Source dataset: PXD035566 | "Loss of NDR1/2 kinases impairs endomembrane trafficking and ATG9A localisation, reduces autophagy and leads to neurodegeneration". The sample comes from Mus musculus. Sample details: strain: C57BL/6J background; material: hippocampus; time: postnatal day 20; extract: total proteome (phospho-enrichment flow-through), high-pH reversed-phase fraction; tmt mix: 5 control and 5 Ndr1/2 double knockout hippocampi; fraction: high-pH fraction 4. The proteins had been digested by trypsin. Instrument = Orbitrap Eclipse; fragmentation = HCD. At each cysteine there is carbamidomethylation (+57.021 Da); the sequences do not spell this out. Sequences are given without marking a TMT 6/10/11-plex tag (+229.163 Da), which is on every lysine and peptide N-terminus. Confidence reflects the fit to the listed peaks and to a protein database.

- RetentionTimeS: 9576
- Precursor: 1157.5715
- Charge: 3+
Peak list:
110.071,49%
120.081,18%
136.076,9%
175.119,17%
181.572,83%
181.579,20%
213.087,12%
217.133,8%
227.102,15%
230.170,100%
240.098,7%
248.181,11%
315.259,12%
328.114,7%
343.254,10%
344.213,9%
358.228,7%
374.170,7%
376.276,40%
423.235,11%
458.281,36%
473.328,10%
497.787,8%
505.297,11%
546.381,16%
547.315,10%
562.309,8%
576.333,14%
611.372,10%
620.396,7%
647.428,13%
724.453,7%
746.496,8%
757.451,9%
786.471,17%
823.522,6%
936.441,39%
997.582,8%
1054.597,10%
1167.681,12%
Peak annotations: 110.071 = Imm-H, 120.081 = Imm-F, 175.119 = y1, 230.170 = tag ion, 315.259 = a1, 328.114 = int. DPD, 343.254 = b1, 423.235 = y3, 458.281 = b2, 936.441 = y8, 997.582 = b7, 1054.597 = b8, 1167.681 = b9
Possible peptides:
1. IDPLTLDGLHM(+15.99)LNDPDMVLADPATEDTFR	possible, 50%
2. IDPLTLDGLHMLNDPDM(+15.99)VLADPATEDTFR	unlikely, 35%
Protein: CREB-regulated transcription coactivator 1 (Crtc1, Q68ED7); Taxon: Mus musculus; Precursor neutral mass: 3469.693 Da